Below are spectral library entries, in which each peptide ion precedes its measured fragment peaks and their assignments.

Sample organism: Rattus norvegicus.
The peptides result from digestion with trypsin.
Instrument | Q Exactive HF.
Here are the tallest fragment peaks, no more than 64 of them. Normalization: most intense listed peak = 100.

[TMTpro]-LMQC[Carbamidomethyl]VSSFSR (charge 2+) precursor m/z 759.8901
110.071 4
120.081 4 imm(F)
158.092 2 y(1)-NH3
159.092 3
175.119 7 y(1)
230.170 5
232.177 1
233.180 2
245.124 3 y(2)-NH3
262.151 1 y(2)
305.214 6 intact tag
323.225 5
388.288 2
390.303 5 a(1)
392.193 1 y(3)-NH3
418.298 10 b(1)
419.218 2
451.320 8
496.251 1 y(4)
522.357 2
532.341 2
548.373 17
549.339 4 b(2)
583.283 3 y(5)
618.389 2
646.384 11
677.397 5 b(3)
682.351 3 y(6)
689.453 1
731.473 3
746.418 4
750.884 4 prec-H2O++
809.433 1 a(4)
837.428 5 b(4)
842.381 4 y(7)
936.497 3 b(5)
953.415 1 y(8)-NH3
970.440 6 y(8)
1009.646 1
1023.528 2 b(6)
1037.637 4
1092.551 3 b(7)-H2O
1101.481 14 y(9)
1110.562 2 b(7)
1121.727 1
1150.723 3
1207.745 3
1214.564 4
1266.625 1
1271.589 2
1278.781 4
1286.599 4
1289.610 6
1327.622 4
1332.637 2
1339.625 1
1340.615 10
1344.630 19
1357.635 100
1361.648 28
1363.653 81
1386.632 11
1392.653 3
1518.772 89 prec
How sure: 0.99